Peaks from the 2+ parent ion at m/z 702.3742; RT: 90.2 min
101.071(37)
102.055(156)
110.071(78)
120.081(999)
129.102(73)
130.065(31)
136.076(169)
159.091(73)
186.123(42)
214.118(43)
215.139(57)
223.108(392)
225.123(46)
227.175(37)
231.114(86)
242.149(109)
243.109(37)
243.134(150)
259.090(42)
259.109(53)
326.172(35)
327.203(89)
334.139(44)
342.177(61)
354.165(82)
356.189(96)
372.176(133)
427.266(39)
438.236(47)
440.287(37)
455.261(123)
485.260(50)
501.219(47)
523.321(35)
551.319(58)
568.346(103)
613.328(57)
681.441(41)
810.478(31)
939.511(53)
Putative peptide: LQNVLIEELEFG 0.99
Formula: C64H102N14O21 | Calculated mass: 1402.7344 Da | Mass error: -0.4 ppm | Bond coverage: 8 of 11 | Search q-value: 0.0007 | Precursor neutral mass: 1402.734 Da | Order not shown by the fragments: L1-Q2, L9-E10, F11-G12
Annotation: 223.11 [y2] | 242.15 [b2] | 356.19 [b3] | 455.26 [b4] | 568.35 [b5] | 681.44 [b6] | 810.48 [b7] | 939.51 [b8] | 334.14 [y3-H2O] | 225.12 [b2-NH3] | 438.24 [b4-NH3] | 551.32 [b5-NH3] | 427.27 [a4] | 186.12 [internal NV-CO] | 214.12 [internal NV] | 215.14 [internal IE-CO] | 227.18 [internal LI] | 243.11 [internal QN] | 243.13 [internal IE] | 259.09 [internal EE] | 327.20 [internal NVL] | 342.18 [internal QNV] | 354.17 [internal IEE-H2O] | 372.18 [internal IEE] | 440.29 [internal NVLI] | 485.26 [internal LIEE] | 501.22 [internal EELE] | 101.07 [imm(Q)] | 102.06 [imm(E)] | 120.08 [imm(F)]

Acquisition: Sample organism: Drosophila melanogaster. The enzyme used for digestion was trypsin. Acquired on Q Exactive with HCD.